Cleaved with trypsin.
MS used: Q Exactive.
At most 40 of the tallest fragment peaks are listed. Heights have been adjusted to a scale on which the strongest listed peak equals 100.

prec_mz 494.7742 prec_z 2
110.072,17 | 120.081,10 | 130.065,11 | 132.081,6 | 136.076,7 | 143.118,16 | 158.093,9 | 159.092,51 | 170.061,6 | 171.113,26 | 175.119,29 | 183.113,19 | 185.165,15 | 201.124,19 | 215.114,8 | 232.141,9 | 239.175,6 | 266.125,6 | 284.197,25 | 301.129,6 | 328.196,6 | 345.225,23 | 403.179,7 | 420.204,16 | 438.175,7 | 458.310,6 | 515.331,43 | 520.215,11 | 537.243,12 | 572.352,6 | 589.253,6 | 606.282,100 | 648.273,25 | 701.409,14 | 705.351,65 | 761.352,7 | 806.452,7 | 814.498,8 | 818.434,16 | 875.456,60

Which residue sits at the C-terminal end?
R, that is, arginine.

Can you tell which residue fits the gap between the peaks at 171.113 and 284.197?
The distance between the peaks is 113.084, which fits the residue mass of leucine or isoleucine (L/I), 113.084.

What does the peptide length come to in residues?
Its length is 8 residues.

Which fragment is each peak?
y1 (175.12) | y3 (420.20) | y4 (606.28) | y5 (705.35) | y6 (818.43) | y7 (875.46) | b2 (171.11) | b3 (284.20) | y1-17 (158.09) | y3-17 (403.18) | y4-17 (589.25) | a2 (143.12) | internal-WN (301.13) | W immonium (159.09)

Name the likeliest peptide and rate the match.
LGLVWNMR [99%]

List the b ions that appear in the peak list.
b2 and b3.